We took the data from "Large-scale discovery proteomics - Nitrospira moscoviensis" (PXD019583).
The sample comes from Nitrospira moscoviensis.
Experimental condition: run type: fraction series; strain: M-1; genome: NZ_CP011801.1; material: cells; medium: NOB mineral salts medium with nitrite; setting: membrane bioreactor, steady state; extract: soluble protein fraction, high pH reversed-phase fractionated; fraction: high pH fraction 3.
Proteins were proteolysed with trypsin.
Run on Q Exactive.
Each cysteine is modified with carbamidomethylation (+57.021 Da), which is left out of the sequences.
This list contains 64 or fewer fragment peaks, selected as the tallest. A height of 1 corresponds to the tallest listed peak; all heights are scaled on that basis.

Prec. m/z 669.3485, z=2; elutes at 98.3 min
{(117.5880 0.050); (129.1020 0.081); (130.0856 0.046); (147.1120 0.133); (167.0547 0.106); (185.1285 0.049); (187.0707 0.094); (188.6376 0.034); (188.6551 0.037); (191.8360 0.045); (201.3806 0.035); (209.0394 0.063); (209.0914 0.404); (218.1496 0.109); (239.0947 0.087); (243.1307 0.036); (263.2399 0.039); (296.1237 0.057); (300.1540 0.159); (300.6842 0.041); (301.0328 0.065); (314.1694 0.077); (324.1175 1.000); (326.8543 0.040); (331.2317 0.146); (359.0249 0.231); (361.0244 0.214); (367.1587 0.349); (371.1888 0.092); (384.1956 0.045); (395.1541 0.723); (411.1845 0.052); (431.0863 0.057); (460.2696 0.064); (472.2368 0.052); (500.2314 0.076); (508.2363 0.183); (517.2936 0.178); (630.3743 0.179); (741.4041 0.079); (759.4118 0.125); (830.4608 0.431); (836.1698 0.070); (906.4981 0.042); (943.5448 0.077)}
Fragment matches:
324.1175  b3
395.1541  b4
830.4608  y8
209.0914  b2
367.1587  a4
508.2363  b5
630.3743  y6
517.2936  y5
300.1540  internal-DAL
331.2317  y3
147.1120  y1
759.4118  y7
218.1496  y2
187.0707  internal-DA
371.1888  internal-DALA
129.1020  y1-18
741.4041  y7-18
314.1694  internal-LAE
943.5448  y9
460.2696  y4
296.1237  a3
185.1285  internal-AL
130.0856  y1-17
243.1307  internal-EL
Leading candidate: (-17.03)-QPDALAELGELAK
Posterior probability: 99%
Calculated mass: 1336.6874 Da; Precursor error: -3.7 ppm; Bond coverage: 11 of 12; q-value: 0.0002; Source protein: Isocitrate dehydrogenase [NADP] (idh, A0A0K2G8E9); Position in protein: 63-75; Taxon: Nitrospira moscoviensis; Neutral mass: 1336.682 Da; Order taken from the database: Q1-P2